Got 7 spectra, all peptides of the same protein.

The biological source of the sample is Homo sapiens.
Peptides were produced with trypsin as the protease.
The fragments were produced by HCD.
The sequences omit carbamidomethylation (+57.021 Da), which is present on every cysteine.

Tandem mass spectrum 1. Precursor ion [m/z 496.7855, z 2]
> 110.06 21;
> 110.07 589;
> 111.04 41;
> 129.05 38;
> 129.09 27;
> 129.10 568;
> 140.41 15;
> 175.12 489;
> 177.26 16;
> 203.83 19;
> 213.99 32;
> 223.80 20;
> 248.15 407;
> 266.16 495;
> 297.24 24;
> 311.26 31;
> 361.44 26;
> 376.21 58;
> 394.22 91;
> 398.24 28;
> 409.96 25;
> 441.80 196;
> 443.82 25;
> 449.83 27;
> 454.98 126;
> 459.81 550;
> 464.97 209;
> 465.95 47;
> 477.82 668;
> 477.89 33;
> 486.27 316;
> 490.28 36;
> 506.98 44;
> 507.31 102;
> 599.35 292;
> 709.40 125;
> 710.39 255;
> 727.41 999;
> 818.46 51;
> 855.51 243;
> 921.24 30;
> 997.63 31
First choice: HKQLPVDR 99%
Identified fragments: 110.07 imm. H | 175.12 y1+ | 248.15 b2-H2O+ | 266.16 b2+ | 376.21 b3-H2O+ | 394.22 b3+ | 486.27 y4+ | 490.28 b4-NH3+ | 507.31 b4+ | 599.35 y5+ | 709.40 y6-H2O+ | 710.39 y6-NH3+ | 727.41 y6+ | 818.46 b7+ | 855.51 y7+

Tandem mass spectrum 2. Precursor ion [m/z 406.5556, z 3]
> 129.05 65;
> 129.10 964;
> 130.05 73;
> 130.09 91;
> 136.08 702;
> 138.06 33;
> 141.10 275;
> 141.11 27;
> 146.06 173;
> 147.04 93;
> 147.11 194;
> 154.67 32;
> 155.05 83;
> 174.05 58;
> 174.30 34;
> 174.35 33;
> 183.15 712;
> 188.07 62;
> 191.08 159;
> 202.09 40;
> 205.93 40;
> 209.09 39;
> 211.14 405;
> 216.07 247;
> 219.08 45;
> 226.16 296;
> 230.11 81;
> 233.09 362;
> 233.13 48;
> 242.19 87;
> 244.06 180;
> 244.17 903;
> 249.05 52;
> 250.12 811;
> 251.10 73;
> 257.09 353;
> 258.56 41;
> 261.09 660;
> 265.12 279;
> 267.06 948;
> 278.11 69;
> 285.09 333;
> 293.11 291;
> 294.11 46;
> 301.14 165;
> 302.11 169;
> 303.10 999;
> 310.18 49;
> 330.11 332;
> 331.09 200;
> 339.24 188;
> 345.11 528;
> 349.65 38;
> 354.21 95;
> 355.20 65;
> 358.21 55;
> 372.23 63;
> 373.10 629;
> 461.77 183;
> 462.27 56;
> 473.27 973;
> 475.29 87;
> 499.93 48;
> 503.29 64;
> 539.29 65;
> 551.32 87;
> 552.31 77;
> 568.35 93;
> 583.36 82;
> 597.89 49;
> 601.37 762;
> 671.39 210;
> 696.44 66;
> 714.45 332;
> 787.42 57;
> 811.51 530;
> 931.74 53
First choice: NYEPLKTQPK 99%
Identified fragments: 129.10 y1-H2O+ | 130.09 y1-NH3+ | 136.08 imm. Y | 147.11 y1+ | 226.16 y2-H2O+ | 244.17 y2+ | 250.12 a2+ | 261.09 b2-NH3+ | 278.11 b2+ | 339.24 internal-PLK | 354.21 y3-H2O+ | 355.20 y3-NH3+ | 358.21 internal-KTQ | 372.23 y3+ | 461.77 y8-H2O++ | 473.27 y4+ | 552.31 y9++ | 568.35 internal-PLKTQ | 583.36 y5-H2O+ | 601.37 y5+ | 696.44 y6-H2O+ | 714.45 y6+ | 811.51 y7+

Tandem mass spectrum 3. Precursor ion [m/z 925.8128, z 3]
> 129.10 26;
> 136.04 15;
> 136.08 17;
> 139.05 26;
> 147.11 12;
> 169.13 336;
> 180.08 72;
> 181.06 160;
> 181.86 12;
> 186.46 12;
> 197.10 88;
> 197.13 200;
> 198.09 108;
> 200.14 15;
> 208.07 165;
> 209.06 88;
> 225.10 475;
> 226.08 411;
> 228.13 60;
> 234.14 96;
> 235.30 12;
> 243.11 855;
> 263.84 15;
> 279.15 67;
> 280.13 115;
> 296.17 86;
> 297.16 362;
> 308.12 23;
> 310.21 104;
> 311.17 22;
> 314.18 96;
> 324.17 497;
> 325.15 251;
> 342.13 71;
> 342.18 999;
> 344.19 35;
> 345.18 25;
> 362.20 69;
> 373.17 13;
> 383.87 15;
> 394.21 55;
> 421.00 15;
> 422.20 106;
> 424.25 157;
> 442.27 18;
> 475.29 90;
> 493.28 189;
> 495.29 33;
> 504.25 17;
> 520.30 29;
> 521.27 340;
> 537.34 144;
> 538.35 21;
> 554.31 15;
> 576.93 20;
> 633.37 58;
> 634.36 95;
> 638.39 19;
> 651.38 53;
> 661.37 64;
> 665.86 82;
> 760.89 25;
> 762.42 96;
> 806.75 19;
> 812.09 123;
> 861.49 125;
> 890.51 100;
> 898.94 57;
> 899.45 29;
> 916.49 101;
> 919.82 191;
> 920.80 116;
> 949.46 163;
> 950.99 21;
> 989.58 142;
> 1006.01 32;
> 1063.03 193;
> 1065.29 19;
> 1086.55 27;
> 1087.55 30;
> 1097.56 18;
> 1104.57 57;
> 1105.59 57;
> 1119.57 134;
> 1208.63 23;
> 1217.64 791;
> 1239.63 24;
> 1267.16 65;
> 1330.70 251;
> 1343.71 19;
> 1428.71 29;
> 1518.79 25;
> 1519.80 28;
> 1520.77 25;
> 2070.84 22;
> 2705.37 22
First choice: QNVPVINITYDSTPEDVKTWLQSK 99%
Identified fragments: 129.10 y1-H2O+ | 136.08 imm. Y | 147.11 y1+ | 169.13 internal-VP-CO | 197.13 internal-VP | 200.14 internal-IN-CO | 225.10 b2-H2O+ | 226.08 b2-NH3+ | 228.13 internal-IN | 234.14 y2+ | 243.11 b2+ | 310.21 internal-PVI | 311.17 internal-NVP | 314.18 a3+ | 324.17 b3-H2O+ | 325.15 b3-NH3+ | 342.18 b3+ | 344.19 y3-H2O+ | 345.18 y3-NH3+ | 362.20 y3+ | 422.20 b4-NH3+ | 424.25 internal-PVIN | 442.27 internal-INIT | 475.29 y4+ | 495.29 y8++ | 520.30 b5-H2O+ | 521.27 b5-NH3+ | 537.34 internal-PVINI | 633.37 b6-H2O+ | 634.36 b6-NH3+ | 638.39 internal-PVINIT | 651.38 b6+ | 661.37 y5+ | 665.86 y11++ | 762.42 y6+ | 812.09 y21+++ | 861.49 b8-NH3+ | 890.51 y7+ | 898.94 y15++ | 919.82 precursor-H2O+++ | 949.46 y16++ | 989.58 y8+ | 1006.01 y17++ | 1063.03 y18++ | 1119.57 y19++ | 1208.63 y21-H2O++ | 1217.64 y21++ | 1239.63 b11-H2O+ | 1267.16 y22++ | 1330.70 y11+ | 1428.71 b13-NH3+ | 1518.79 y13+ | 1519.80 y13+ 13C

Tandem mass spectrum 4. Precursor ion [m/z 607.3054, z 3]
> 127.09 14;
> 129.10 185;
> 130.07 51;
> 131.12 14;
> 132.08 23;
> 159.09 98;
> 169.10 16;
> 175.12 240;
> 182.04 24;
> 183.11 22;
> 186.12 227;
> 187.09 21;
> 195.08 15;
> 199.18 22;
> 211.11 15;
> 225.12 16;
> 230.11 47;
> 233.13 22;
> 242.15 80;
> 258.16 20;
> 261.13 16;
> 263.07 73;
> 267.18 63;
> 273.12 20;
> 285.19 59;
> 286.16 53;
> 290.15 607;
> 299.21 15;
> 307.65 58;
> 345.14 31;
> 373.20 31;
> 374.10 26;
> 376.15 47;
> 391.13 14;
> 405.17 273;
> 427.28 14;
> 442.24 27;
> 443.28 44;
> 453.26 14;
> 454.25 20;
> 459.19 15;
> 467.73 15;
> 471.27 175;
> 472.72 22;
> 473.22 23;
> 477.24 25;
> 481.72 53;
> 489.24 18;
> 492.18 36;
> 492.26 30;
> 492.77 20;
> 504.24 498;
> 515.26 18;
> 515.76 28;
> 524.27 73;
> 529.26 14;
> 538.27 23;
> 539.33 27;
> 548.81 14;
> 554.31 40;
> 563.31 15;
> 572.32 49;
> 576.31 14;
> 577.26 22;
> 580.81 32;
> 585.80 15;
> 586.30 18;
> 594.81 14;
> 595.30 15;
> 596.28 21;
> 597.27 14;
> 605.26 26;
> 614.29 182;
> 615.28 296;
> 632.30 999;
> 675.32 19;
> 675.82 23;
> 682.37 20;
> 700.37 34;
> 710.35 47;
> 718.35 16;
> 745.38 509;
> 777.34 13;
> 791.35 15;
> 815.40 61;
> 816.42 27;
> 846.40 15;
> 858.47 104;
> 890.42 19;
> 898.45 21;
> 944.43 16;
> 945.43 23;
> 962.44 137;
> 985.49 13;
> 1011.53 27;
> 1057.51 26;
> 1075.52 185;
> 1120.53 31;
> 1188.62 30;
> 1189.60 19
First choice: GKVWTQDM[Oxidation]ILQVDDR 99%
Identified fragments: 159.09 imm. W | 169.10 b2-NH3+ | 175.12 y1+ | 186.12 b2+ | 230.11 internal-TQ | 233.13 internal-M[Oxidation]I-CO | 242.15 internal-LQ | 258.16 internal-VW-CO | 261.13 internal-M[Oxidation]I | 263.07 internal-DM[Oxidation] | 267.18 b3-H2O+ | 273.12 y2-NH3+ | 285.19 b3+ | 286.16 internal-VW | 290.15 y2+ | 307.65 y5-H2O++ | 345.14 internal-TQD | 373.20 y6++ | 376.15 internal-DM[Oxidation]I | 391.13 internal-QDM[Oxidation] | 405.17 y3+ | 443.28 a4+ | 453.26 b4-H2O+ | 454.25 b4-NH3+ | 471.27 b4+ | 472.72 b8-H2O++ | 473.22 b8-NH3++ | 481.72 b8++ | 489.24 internal-DM[Oxidation]IL | 504.24 y4+ | 515.26 internal-VWTQ | 529.26 b9-H2O++ | 538.27 b9++ | 554.31 b5-H2O+ | 572.32 b5+ | 585.80 b10-H2O++ | 586.30 b10-H2O++ 13C | 594.81 b10++ | 614.29 y5-H2O+ | 615.28 y5-NH3+ | 632.30 y5+ | 675.32 y11++ | 675.82 y11++ 13C | 682.37 b6-H2O+ | 700.37 b6+ | 745.38 y6+ | 815.40 b7+ | 858.47 y7+ | 898.45 b8-CH4SO+ | 944.43 b8-H2O+ | 962.44 b8+ | 1011.53 b9-CH4SO+ | 1057.51 b9-H2O+ | 1075.52 b9+ | 1120.53 y9+ | 1188.62 b10+

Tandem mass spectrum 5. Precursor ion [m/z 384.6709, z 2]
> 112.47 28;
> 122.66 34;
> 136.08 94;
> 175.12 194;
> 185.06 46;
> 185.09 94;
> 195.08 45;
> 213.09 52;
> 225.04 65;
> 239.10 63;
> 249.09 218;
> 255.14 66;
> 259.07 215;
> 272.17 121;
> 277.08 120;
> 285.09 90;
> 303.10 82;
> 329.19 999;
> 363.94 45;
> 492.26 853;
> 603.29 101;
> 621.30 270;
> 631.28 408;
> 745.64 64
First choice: M[Oxidation]EYGPR 99%
Identified fragments: 136.08 imm. Y | 175.12 y1+ | 213.09 b2-CH4SO+ | 249.09 a2+ | 255.14 y2-NH3+ | 259.07 b2-H2O+ | 272.17 y2+ | 277.08 b2+ | 329.19 y3+ | 492.26 y4+ | 603.29 y5-H2O+ | 621.30 y5+

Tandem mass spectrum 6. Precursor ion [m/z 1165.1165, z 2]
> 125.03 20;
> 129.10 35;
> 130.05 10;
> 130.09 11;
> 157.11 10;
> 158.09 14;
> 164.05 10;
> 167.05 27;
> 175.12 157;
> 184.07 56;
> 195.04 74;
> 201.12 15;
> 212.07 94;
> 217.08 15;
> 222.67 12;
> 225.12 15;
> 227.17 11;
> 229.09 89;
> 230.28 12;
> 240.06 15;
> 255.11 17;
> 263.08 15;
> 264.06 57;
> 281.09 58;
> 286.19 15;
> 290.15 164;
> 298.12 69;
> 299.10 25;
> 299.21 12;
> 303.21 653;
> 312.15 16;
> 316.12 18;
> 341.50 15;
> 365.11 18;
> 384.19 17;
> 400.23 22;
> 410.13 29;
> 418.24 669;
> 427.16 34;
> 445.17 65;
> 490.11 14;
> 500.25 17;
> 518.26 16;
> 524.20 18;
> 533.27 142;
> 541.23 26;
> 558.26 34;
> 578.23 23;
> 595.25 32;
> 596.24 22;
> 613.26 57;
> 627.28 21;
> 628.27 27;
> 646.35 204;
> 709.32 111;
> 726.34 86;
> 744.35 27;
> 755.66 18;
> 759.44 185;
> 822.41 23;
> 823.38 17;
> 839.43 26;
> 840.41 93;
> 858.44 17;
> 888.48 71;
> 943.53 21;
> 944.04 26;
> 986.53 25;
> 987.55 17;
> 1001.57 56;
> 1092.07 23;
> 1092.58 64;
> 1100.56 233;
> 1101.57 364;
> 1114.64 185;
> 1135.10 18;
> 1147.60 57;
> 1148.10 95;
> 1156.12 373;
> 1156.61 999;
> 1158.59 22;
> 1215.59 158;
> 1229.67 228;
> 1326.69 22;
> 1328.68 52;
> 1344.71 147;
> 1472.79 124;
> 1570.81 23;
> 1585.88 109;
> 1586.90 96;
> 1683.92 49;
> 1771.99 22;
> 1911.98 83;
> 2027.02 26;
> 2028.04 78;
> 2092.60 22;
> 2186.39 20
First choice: NNSELSVLKDDILEILDDRK 99%
Identified fragments: 129.10 y1-H2O+ | 130.09 y1-NH3+ | 201.12 internal-LS | 212.07 b2-NH3+ | 217.08 internal-SE | 227.17 internal-IL | 229.09 b2+ | 286.19 y2-NH3+ | 298.12 b3-H2O+ | 299.10 b3-NH3+ | 303.21 y2+ | 316.12 b3+ | 400.23 y3-H2O+ | 418.24 y3+ | 427.16 b4-H2O+ | 445.17 b4+ | 500.25 internal-LDDR | 533.27 y4+ | 541.23 b5-NH3+ | 558.26 b5+ | 627.28 b6-H2O+ | 646.35 y5+ | 726.34 b7-H2O+ | 744.35 b7+ | 759.44 y6+ | 839.43 b8-H2O+ | 840.41 b8-NH3+ | 888.48 y7+ | 1001.57 y8+ | 1092.07 b19++ | 1100.56 b10+ | 1114.64 y9+ | 1156.12 precursor-H2O++ | 1156.61 precursor-NH3++ | 1215.59 b11+ | 1229.67 y10+ | 1326.69 y11-H2O+ | 1328.68 b12+ | 1344.71 y11+ | 1472.79 y12+ | 1570.81 b14+ | 1585.88 y13+ | 1771.99 y15+ | 1911.98 b17+ | 2027.02 b18+

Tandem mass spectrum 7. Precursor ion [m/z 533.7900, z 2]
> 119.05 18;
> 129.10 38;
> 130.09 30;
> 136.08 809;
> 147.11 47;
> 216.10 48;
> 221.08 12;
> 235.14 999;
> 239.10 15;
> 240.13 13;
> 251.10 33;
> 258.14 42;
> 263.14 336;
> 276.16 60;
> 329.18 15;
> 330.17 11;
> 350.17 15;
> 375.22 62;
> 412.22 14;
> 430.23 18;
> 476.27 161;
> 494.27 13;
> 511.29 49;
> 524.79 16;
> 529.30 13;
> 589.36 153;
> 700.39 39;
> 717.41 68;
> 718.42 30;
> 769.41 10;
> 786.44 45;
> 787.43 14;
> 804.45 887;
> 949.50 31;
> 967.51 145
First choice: VYSQITVQ[Deamidated]K 90%
Identified fragments: 129.10 y1-H2O+ | 130.09 y1-NH3+ | 136.08 imm. Y | 147.11 y1+ | 216.10 internal-SQ | 235.14 a2+ | 251.10 internal-YS | 258.14 y2-H2O+ | 263.14 b2+ | 276.16 y2+ | 329.18 internal-SQI | 330.17 internal-TVQ[Deamidated] | 350.17 b3+ | 375.22 y3+ | 430.23 internal-SQIT | 476.27 y4+ | 524.79 precursor-H2O++ | 589.36 y5+ | 700.39 y6-NH3+ | 717.41 y6+ | 786.44 y7-H2O+ | 804.45 y7+ | 949.50 y8-H2O+ | 967.51 y8+

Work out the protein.
Epidermal growth factor receptor kinase substrate 8 (EPS8, Q12929).

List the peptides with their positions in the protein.
GKVWTQDMILQVDDR (98-112), NYEPLKTQPK (524-533), NNSELSVLKDDILEILDDRK (546-565), MEYGPR (611-616), HKQLPVDR (675-682), QNVPVINITYDSTPEDVKTWLQSK (714-737), VYSQITVQK (773-781).

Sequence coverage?
92/822 residues (11%).